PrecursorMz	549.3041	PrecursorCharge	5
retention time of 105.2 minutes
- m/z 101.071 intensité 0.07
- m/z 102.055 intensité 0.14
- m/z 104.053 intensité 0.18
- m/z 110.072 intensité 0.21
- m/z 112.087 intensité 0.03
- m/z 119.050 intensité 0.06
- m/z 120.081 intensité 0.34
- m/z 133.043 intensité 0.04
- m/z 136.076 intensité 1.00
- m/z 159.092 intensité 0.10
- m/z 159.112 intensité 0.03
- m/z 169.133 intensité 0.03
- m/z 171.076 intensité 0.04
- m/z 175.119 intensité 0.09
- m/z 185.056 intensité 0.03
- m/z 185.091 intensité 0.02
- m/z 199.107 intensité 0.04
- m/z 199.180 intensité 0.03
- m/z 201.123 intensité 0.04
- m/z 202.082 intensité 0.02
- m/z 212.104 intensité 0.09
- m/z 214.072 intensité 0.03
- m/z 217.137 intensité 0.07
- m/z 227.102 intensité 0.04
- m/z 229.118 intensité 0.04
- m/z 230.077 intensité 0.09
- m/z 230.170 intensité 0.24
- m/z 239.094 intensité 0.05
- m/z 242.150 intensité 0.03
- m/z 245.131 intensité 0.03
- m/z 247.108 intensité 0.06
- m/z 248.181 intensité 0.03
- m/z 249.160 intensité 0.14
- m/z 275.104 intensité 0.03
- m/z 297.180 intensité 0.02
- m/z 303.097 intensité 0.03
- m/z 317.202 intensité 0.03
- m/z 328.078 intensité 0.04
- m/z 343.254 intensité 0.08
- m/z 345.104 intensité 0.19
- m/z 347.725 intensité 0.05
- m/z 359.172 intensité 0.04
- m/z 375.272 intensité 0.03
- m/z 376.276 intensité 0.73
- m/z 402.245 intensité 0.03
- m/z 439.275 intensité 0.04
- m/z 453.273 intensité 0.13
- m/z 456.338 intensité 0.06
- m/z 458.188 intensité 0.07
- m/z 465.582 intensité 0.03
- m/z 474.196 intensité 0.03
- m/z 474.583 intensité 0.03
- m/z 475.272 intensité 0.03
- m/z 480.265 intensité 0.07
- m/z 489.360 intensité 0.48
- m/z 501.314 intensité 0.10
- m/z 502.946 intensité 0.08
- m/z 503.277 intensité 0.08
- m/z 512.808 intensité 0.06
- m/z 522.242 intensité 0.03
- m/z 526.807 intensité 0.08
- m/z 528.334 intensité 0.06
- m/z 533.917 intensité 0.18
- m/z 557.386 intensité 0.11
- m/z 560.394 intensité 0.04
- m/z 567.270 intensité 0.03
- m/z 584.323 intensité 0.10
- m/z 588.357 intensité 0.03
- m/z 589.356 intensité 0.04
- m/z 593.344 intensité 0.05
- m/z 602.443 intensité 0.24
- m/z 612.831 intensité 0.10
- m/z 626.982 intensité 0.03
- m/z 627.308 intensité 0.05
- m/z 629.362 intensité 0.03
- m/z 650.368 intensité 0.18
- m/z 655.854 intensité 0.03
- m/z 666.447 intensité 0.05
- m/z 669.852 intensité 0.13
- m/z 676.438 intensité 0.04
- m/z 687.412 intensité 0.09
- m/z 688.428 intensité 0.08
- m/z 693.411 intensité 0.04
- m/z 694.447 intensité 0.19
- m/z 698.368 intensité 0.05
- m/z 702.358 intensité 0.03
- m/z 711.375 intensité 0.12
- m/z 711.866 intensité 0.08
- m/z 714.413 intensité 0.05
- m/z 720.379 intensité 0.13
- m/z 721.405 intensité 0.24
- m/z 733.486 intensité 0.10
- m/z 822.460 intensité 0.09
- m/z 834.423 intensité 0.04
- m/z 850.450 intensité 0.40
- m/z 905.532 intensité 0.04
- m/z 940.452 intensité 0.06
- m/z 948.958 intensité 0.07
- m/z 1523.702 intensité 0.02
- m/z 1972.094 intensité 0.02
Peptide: [TMT6plex]-IITHPNFN[Deamidated]GNTLDNDIMLIK[TMT6plex] [98%]
Modifications: a TMT 6/10/11-plex tag on the N-terminus, deamidation on N8 and a TMT 6/10/11-plex tag on K20
Theoretical neutral mass: 2741.4828 Da
Precursor mass error: +0.5 ppm
Explained intensity: 50%
Backbone bonds with an ion: 15 of 19
Protein match: Trypsin (P00761)
Location: 78-97
Species: Sus scrofa
Measured neutral mass: 2741.484 Da
Labelled peaks:
376.276,y1
489.360,y2
602.443,y3
733.486,y4
343.254,b1
456.338,b2
557.386,b3
694.447,b4
347.725,b4++
905.532,b6
453.273,b6++
526.807,b7++
584.323,b8++
612.831,b9++
669.852,b10++
720.379,b11++
948.958,b15++
676.438,b4-H2O
711.375,b11-H2O++
711.866,b11-NH3++
940.452,b15-NH3++
666.447,a4
201.123,internal LD-CO
202.082,internal DN-CO
212.104,internal PN
217.137,internal IM-CO
229.118,internal LD
230.077,internal DN
245.131,internal IM
345.104,internal DND
359.172,internal PNF
458.188,internal LDND
474.196,internal PNFN[Deamidated]
104.053,immonium M
110.072,immonium H
120.081,immonium F
230.170,cleaved tag

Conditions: The biological material was derived from Canis lupus familiaris. Sample conditions: material: cerebrospinal fluid. The proteins were cleaved with trypsin. Acquisition instrument: Q Exactive Plus.